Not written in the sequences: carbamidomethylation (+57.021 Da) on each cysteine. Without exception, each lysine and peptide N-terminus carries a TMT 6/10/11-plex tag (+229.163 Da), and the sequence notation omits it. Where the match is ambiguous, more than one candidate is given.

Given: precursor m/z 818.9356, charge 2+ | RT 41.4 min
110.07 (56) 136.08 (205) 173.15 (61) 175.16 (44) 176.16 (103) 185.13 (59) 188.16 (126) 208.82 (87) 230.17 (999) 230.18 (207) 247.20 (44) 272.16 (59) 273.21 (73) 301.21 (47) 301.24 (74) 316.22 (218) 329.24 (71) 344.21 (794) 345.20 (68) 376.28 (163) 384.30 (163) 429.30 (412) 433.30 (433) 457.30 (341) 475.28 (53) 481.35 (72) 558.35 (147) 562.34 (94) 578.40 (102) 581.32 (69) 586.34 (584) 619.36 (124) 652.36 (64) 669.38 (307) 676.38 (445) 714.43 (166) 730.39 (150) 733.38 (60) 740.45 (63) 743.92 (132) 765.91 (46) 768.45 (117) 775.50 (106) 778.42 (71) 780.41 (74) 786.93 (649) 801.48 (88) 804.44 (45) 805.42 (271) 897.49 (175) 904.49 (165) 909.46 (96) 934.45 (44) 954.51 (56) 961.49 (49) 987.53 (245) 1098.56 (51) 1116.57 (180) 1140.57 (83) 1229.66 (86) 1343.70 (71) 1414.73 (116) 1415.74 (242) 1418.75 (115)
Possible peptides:
- NIEM(ox)VEGGEGK (99%)
PTMs: oxidation on M4
Theoretical neutral mass: 1635.8544 Da
Precursor error: +1.4 ppm
Backbone bonds with an ion: 10 of 10
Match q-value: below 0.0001
From protein: Hexokinase HKDC1 (HKDC1, Q2TB90)
Position in protein: 691-701
Species: Homo sapiens
Order not shown by the fragments: none
Peak assignments: 230.17 whole tag, 316.22 a(1)+, 344.21 b(1)+, 376.28 y(1)+, 429.30 a(2)+, 433.30 y(2)+, 457.30 b(2)+, 558.35 a(3)+, 562.34 y(3)+, 586.34 b(3)+, 619.36 y(4)+, 669.38 b(4)-CH4SO+, 676.38 y(5)+, 733.38 b(4)+, 768.45 b(5)-CH4SO+, 786.93 p-CH4SO++, 805.42 y(6)+, 897.49 b(6)-CH4SO+, 904.49 y(7)+, 954.51 b(7)-CH4SO+, 961.49 b(6)+, 987.53 y(8)-CH4SO+, 1116.57 y(9)-CH4SO+, 1140.57 b(9)-CH4SO+, 1229.66 y(10)-CH4SO+

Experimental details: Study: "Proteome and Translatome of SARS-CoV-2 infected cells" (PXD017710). Species: Homo sapiens. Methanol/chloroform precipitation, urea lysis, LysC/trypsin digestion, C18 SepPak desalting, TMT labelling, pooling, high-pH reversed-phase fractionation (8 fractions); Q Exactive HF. The sample: run type: fraction series; material: cells; fraction: 2. The peptides come from proteins digested with trypsin. Instrument = Q Exactive HF; fragmentation = HCD.